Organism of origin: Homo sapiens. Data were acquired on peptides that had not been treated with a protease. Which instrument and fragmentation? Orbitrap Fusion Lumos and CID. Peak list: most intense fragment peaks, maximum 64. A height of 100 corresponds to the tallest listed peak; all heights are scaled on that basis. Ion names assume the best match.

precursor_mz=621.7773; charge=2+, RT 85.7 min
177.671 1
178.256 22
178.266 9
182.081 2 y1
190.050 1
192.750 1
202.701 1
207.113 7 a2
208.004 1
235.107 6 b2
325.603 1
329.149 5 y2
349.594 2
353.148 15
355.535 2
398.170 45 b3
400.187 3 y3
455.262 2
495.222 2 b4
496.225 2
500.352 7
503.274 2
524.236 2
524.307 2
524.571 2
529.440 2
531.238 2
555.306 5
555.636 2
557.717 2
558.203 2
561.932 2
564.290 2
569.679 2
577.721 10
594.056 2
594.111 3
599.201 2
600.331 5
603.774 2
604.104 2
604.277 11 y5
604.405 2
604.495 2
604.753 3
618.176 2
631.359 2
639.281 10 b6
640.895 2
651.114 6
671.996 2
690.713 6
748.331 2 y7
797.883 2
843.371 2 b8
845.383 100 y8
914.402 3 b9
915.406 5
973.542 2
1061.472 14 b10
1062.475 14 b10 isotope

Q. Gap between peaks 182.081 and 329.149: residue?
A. Here the gap is 147.068, a match for phenylalanine (F) with its residue mass of 147.068.

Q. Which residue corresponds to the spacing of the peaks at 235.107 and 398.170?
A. gap=163.063; residue=tyrosine (Y); residue mass=163.063

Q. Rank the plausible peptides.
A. SFYPGSGFAFY (very high)

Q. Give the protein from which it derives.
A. Growth arrest-specific protein 6 (GAS6, Q14393), residues 478 to 488.

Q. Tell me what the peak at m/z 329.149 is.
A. m/z 329.149 represents y2, namely the last 2 residues (FY), charge 1+.

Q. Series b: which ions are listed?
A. b2, b3, b4, b6, b8, b9 and b10.

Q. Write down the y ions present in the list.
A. y1, y2, y3, y5, y7 and y8.